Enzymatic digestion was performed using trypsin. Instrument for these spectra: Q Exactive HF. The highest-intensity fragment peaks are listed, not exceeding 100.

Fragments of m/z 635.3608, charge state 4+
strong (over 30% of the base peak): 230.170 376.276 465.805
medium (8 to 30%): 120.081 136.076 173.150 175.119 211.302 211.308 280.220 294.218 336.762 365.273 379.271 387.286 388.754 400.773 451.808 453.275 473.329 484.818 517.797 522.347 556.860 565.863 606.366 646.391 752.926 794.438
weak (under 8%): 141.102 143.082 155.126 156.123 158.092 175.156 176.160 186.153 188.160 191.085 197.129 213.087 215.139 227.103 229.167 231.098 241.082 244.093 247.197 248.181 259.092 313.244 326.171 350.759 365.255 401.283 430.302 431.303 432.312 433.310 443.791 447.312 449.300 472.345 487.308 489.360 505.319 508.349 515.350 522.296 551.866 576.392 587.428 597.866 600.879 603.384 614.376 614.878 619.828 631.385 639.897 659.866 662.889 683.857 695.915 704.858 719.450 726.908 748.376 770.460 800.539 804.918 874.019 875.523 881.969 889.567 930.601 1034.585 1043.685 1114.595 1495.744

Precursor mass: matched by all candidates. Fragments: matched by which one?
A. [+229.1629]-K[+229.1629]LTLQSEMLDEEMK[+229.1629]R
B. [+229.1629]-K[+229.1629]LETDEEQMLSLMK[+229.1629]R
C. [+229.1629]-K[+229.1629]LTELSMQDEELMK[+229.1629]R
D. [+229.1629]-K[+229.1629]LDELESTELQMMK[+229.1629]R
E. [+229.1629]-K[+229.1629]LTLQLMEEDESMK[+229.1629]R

[+229.1629]-K[+229.1629]LTELSMQDEELMK[+229.1629]R, candidate C. Matched b and y fragment ions: 5 for A, 9 for B, 21 for C, 4 for D and 5 for E.

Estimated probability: 99%
Assigned peaks: 230.170 -> cleaved tag, 465.805 -> b4^2, 565.863 -> b6^2, 517.797 -> y6^2, 175.119 -> y1, 522.347 -> b5^2, 752.926 -> b9^2, 294.218 -> b1^2, 556.860 -> b6-H2O^2, 388.754 -> y4^2, 646.391 -> y3-NH3, 453.275 -> y5^2, 631.385 -> b7^2, 587.428 -> b1, 401.283 -> b3^2, 350.759 -> b2^2, 804.918 -> y11^2, 1043.685 -> b5, 158.092 -> y1-NH3, 515.350 -> y2-NH3, 930.601 -> b4, 881.969 -> b11^2, 748.376 -> y10^2, 1034.585 -> y6, 704.858 -> y9^2, 1495.744 -> y10